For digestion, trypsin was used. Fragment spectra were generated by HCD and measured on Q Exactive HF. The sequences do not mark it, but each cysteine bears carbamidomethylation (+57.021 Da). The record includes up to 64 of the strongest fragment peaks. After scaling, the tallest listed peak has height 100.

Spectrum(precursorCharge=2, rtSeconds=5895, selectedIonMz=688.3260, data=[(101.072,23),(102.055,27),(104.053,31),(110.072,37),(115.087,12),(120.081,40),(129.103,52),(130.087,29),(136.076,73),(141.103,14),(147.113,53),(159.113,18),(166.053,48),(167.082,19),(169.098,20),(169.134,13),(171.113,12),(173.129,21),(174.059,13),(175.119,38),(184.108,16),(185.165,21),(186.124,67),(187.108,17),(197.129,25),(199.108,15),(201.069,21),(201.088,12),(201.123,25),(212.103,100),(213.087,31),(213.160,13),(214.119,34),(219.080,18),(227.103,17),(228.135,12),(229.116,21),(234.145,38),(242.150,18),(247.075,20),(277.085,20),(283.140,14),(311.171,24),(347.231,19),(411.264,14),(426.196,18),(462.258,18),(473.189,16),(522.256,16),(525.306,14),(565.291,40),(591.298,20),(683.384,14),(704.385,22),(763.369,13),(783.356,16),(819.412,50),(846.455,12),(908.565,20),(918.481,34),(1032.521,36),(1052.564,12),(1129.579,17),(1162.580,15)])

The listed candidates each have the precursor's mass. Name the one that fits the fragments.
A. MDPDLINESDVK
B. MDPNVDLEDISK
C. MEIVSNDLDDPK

Answer: B
Matched b and y ions stand at 5 for A, 12 for B and 1 for C.

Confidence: firm
Peak annotations:
147.113 y_1
129.103 y_1-H2O
819.412 y_7
565.291 y_10^2+
234.145 y_2
1032.521 y_9
918.481 y_8
104.053 Imm-M
130.087 y_1-NH3
102.055 Imm-E
311.171 PNV internal
704.385 y_6
591.298 y_5
247.075 b_2
347.231 y_3
426.196 DPNV internal
219.080 a_2
462.258 y_4
1129.579 y_10
473.189 DLED internal